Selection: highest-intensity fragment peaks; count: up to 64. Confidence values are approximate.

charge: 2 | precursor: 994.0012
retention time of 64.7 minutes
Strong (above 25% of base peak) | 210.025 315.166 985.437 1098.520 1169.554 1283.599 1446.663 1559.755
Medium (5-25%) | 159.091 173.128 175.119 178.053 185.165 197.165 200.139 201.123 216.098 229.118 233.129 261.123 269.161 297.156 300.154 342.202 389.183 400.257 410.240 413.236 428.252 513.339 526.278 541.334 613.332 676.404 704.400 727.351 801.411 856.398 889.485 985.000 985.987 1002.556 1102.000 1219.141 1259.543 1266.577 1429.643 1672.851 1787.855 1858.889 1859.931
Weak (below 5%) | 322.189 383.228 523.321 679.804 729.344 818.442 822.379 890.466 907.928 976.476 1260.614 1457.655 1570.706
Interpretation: KADLLYNAIEESNGFFR, confident, 99%
PTMs: none | Chemical formula: C90H135N23O28 | Precursor mass error: +1.6 ppm | Backbone bonds with an ion: 14 of 16 | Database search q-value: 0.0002 | Neutral mass: 1985.988 Da | Stretches of unproven order: S12-N13, G14-F15
Fragment ions:
y1+	175.119
b2+	200.139
internal DL-CO	201.123
internal DL	229.118
b3-H2O+	297.156
internal ADL	300.154
b3+	315.166
y2+	322.189
internal DLL	342.202
a4+	400.257
b4-H2O+	410.240
internal ADLL	413.236
b4+	428.252
a5+	513.339
b5-H2O+	523.321
y4+	526.278
b5+	541.334
a6+	676.404
b6+	704.400
y6+	727.351
b7-NH3+	801.411
b7+	818.442
y7+	856.398
b8+	889.485
p-H2O++	985.000
y8+	985.437
b9+	1002.556
y9+	1098.520
y10+	1169.554
y11-NH3+	1266.577
y11+	1283.599
y12-NH3+	1429.643
y12+	1446.663
y13+	1559.755
y14+	1672.851
y15+	1787.855
y16+	1858.889

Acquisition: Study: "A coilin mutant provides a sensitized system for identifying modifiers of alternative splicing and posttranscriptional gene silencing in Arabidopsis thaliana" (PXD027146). The sample under study is from Arabidopsis thaliana. Conditions of this sample: strain: Col-0; material: seedlings; time: 2 weeks old. Digestion of the proteins employed trypsin. Spectra were recorded on Q Exactive using HCD fragmentation.